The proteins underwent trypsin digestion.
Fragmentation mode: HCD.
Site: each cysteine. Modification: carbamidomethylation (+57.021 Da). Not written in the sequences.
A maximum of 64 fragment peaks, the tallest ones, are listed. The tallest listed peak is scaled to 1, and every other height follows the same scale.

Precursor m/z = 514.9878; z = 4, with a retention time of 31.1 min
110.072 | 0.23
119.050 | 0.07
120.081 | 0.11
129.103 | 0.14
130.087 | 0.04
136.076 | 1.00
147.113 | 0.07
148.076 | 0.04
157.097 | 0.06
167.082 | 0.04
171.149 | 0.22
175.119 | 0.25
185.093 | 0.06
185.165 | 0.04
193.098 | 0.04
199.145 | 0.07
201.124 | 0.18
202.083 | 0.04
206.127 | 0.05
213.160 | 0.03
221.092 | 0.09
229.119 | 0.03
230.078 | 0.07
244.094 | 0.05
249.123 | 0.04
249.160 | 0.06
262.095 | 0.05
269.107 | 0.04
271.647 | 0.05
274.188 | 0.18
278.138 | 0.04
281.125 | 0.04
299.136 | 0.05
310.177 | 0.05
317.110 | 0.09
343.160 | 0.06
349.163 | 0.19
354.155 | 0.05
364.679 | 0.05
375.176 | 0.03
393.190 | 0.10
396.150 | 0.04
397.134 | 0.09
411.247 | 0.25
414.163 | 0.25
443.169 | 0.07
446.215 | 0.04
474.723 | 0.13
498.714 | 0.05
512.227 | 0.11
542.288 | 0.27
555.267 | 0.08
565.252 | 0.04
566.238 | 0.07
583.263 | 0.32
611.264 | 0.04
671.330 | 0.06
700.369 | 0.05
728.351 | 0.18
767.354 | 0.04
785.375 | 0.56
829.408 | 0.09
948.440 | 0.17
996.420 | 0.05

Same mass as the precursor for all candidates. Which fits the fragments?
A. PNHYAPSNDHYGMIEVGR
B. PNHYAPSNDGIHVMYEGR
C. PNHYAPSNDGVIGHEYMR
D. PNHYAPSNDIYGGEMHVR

Best fit: D

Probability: 99%
Assignments: 110.072 (imm(H)); 136.076 (imm(Y)); 157.097 (internal PS-CO); 167.082 (internal PS-H2O); 175.119 (y_1); 185.093 (internal PS); 193.098 (internal YG-CO); 201.124 (internal DI-CO); 202.083 (internal SN); 206.127 (y_3²⁺); 221.092 (internal YG); 229.119 (internal DI); 230.078 (internal ND); 244.094 (internal GGE); 269.107 (internal MH); 271.647 (y_4²⁺); 274.188 (y_2); 281.125 (internal PSN-H2O); 299.136 (internal PSN); 317.110 (internal SND); 343.160 (internal NDI); 349.163 (b_3); 364.679 (y_6²⁺); 375.176 (b_7-H2O²⁺); 393.190 (y_7²⁺); 411.247 (y_3); 414.163 (internal PSND); 474.723 (y_8²⁺); 498.714 (b_9²⁺); 512.227 (b_4); 542.288 (y_4); 555.267 (a_5); 565.252 (b_5-H2O); 566.238 (b_5-NH3); 583.263 (b_5); 671.330 (y_5); 728.351 (y_6); 767.354 (b_7); 785.375 (y_7); 948.440 (y_8); 996.420 (b_9)